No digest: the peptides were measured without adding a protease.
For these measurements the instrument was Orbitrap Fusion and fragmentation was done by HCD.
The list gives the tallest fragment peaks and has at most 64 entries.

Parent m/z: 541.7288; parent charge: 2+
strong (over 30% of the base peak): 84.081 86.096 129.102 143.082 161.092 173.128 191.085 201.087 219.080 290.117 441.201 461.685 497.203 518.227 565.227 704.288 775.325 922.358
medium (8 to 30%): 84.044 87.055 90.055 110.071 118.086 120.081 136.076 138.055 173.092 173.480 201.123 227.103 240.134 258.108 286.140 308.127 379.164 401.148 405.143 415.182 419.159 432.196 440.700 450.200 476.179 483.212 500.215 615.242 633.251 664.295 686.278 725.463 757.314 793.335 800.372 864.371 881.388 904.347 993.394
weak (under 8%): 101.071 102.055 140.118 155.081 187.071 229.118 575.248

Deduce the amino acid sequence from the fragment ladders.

The precursor, m/z 541.7288 with charge state 2+, has neutral mass 1081.443 Da.

y series, reading in from the C-terminus, initial value water plus a proton (19.018):
y1 90.055: +71.037 = A
y2 161.092: +71.037 = A
y3 308.127: +147.035 = M(+15.99)
y4 379.164: +71.037 = A
y5 450.200: +71.036 = A
y6 565.227: +115.027 = D
y7 664.295: +99.068 = V
y8 793.335: +129.040 = E
y9 864.371: +71.036 = A
Spacing between the final y ion and MH+: 218.08 = tentatively A + M(+15.99), or M + S, order unknown

b series, reading in from the N-terminus, initial value a proton (1.007):
b2 219.080: +218.073 = tentatively A + M(+15.99), or M + S, order unknown
b3 290.117: +71.037 = A
b4 419.159: +129.042 = E
b5 518.227: +99.068 = V
b6 633.251: +115.024 = D
b7 704.288: +71.037 = A
b8 775.325: +71.037 = A
b9 922.358: +147.033 = M(+15.99)
b10 993.394: +71.036 = A
Delta (MH+ - H2O - last b): 71.05 = A

These steps get as far as [218.073 Da]AEVDAAM(ox)AA, leaving the gaps open.

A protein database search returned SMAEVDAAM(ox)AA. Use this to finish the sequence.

218.073 = SM (calculated 218.073)
Peptide mass: 1081.442 Da (calculated).

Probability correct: 0.99
Peaks accounted for:
84.04  imm(E-H2O)
90.06  y1
102.06  imm(E)
143.08  y2-H2O
161.09  y2
173.09  internal AE-CO
187.07  internal DA
191.09  a2
201.09  internal AE
201.12  internal EV-CO
219.08  b2
229.12  internal EV
258.11  internal DAA
286.14  internal VDA
290.12  b3
308.13  y3
379.16  y4
401.15  b4-H2O
405.14  internal DAAM(ox)
415.18  internal AEVD
419.16  b4
450.20  y5
500.22  b5-H2O
518.23  b5
565.23  y6
615.24  b6-H2O
633.25  b6
664.30  y7
686.28  b7-H2O
704.29  b7
757.31  b8-H2O
775.33  b8
793.34  y8
800.37  y9-CH4SO
864.37  y9
904.35  b9-H2O
922.36  b9
993.39  b10